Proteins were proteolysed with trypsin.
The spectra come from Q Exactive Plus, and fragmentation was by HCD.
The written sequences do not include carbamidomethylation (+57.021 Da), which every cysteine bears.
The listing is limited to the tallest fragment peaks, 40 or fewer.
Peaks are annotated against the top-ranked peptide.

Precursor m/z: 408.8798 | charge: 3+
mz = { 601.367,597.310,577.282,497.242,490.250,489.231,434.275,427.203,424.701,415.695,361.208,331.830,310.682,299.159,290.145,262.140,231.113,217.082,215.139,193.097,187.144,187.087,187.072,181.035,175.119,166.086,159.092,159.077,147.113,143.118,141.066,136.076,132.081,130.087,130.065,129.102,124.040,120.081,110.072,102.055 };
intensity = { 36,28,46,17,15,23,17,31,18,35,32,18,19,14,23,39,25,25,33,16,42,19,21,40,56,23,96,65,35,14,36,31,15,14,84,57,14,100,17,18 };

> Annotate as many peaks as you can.
147.113 -> y1 +K, 262.140 -> y2 +D, 361.208 -> y3 +V, 490.250 -> y4 +E, 577.282 -> y5 +S, 129.102 -> y1-H2O, 130.087 -> y1-NH3, 102.055 -> Imm-E, 136.076 -> Imm-Y, 159.092 -> Imm-W

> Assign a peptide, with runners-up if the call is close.
KIGYWSEVDK
Probability correct: 99%